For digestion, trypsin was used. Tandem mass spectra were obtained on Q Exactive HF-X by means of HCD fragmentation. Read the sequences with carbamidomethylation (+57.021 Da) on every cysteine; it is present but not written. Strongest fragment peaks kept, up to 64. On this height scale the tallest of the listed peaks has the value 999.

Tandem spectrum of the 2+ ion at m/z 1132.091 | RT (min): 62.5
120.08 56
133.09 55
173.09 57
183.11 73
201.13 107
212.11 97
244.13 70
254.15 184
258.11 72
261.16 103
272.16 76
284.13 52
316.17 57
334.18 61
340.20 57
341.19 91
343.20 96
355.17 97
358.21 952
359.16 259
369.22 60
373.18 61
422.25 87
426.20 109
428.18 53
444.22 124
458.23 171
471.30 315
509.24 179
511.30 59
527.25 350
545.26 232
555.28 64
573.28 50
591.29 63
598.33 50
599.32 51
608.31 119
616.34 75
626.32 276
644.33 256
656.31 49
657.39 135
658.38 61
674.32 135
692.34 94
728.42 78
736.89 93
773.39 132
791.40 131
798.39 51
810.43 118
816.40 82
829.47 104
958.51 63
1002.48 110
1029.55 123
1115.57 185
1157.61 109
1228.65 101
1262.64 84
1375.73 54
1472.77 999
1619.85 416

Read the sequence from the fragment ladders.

Neutral precursor mass: 2262.167 Da, from m/z 1132.091 at charge 2+.

y series, reading in from the C-terminus, initial value water plus a proton (19.018):
y2 261.16: +242.14 = perhaps E + L/I, or K + N (order unknown)
y3 358.21: +97.05 = P
y4 471.30: +113.09 = L/I
y5 657.39: +186.09 = W
y6 728.42: +71.03 = A
y7 829.47: +101.05 = T
y8 958.51: +129.04 = E
y9 1029.55: +71.04 = A
y10 1157.61: +128.06 = Q
y11 1228.65: +71.04 = A
y13 1472.77: +244.12 = perhaps F + P, or L/I + M (order unknown)
y14 1619.85: +147.08 = F
Last y ion to MH+: 643.32 = a stretch that the mass alone does not identify

b ions read from the N-terminal end; the starting point is a proton (1.007):
b2 201.13: +200.12 = perhaps L/I + S, or T + V (order unknown)
b3 272.16: +71.03 = A
b4 343.20: +71.04 = A
b5 458.23: +115.03 = D
b6 545.26: +87.03 = S
b7 644.33: +99.07 = V
b8 791.40: +147.07 = F

Reading, N- to C-terminus: <200.12>AADSVF<244.12>AQAETAWLP<242.14> (unresolved stretches are given as masses). Read L as L or I.

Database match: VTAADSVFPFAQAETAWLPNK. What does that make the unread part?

200.12: VT, 200.116 by calculation
244.12: PF, 244.121 by calculation
242.14: NK, 242.138 by calculation
Calculated mass 2262.132 Da; observed 2262.167 Da.

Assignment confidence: very strong
Ions assigned:
120.08  F immonium
173.09  TA internal
183.11  b2-H2O
201.13  b2
212.11  PN internal
244.13  y2-NH3
254.15  b3-H2O
258.11  AAD internal
261.16  y2
272.16  b3
316.17  PFA internal
334.18  SVF internal
340.20  y3-H2O
341.19  y3-NH3
343.20  b4
358.21  y3
359.16  TAAD internal
373.18  ADSV internal
458.23  b5
471.30  y4
527.25  b6-H2O
545.26  b6
616.34  a7
626.32  b7-H2O
644.33  b7
657.39  y5
728.42  y6
736.89  y13^2+
773.39  b8-H2O
791.40  b8
810.43  y14^2+
829.47  y7
958.51  y8
1029.55  y9
1157.61  y10
1228.65  y11
1472.77  y13
1619.85  y14